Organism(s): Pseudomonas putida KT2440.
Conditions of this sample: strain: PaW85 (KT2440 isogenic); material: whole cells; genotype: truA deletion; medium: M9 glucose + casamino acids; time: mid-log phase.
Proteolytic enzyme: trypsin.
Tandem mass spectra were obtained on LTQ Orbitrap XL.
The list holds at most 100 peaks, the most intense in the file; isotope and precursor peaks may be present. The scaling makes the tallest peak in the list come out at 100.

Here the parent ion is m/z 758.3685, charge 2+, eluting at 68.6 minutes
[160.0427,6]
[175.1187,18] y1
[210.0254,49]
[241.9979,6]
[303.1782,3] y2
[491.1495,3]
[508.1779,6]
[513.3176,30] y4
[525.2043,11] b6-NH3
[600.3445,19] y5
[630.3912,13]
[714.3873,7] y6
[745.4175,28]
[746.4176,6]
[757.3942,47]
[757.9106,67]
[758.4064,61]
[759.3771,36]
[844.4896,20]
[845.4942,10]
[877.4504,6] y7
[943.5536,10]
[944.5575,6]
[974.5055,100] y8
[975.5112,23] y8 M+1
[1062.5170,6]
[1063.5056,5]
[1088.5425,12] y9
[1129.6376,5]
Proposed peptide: AAGNNNPYNSPIQR
Certainty: 0.99
PTMs: none
Chemical formula: C63H98N22O22
Monoisotopic mass: 1514.7226 Da
Precursor error: -0.1 ppm
Share of listed intensity explained: 37%
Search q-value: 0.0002
Source protein: Lipoprotein (PP_2197, Q88KU2)
Stretches of unproven order: A1-N5, P11-I12